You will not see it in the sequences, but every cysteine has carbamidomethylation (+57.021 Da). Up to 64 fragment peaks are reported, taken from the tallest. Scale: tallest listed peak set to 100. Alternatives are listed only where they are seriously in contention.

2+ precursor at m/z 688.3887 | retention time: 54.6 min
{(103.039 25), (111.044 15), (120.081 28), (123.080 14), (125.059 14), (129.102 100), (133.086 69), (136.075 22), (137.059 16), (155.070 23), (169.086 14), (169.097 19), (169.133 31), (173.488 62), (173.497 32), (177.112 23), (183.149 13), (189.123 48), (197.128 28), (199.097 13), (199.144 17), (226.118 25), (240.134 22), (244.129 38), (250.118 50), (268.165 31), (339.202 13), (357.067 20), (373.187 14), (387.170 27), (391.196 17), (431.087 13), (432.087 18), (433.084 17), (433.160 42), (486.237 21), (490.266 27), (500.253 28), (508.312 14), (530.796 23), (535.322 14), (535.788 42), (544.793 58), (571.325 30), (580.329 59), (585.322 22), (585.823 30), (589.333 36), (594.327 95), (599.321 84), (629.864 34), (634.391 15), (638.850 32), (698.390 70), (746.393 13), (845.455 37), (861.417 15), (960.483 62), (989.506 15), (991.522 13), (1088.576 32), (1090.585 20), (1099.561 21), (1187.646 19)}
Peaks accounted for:
* 120.081 = imm(F)
* 169.097 = int(PA)
* 169.133 = a2
* 189.123 = y2
* 197.128 = b2
* 199.144 = int(VV)
* 240.134 = int(PAA)
* 244.129 = int(DK)
* 268.165 = b3
* 339.202 = b4
* 387.170 = int(PAAM[Oxidation])
* 391.196 = int(FDK)
* 486.237 = b5
* 490.266 = int(VFDK)
* 500.253 = int(PAAM[Oxidation]I)
* 535.322 = b6-CH4SO
* 535.788 = b10-H2O^2+
* 544.793 = b10^2+
* 571.325 = a6
* 585.322 = b11-H2O^2+
* 585.823 = b11-H2O^2+ M+1
* 594.327 = b11^2+
* 599.321 = b6
* 634.391 = b7-CH4SO
* 638.850 = y12^2+
* 698.390 = b7
* 845.455 = b8
* 960.483 = b9
* 1088.576 = b10
* 1090.585 = y10-H2O
* 1187.646 = b11
Possible identities: {"VPAAM[Oxidation]IVFDKVVA": 0.99}
Error: +3.4 ppm | Matched intensity: 54% | Neutral mass: 1374.763 Da | Specificity: one end was not made by the enzyme | Stretches of unproven order: V12-A13

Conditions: Proteins were proteolysed with trypsin. Mass spectrometer Orbitrap Fusion, fragmentation HCD.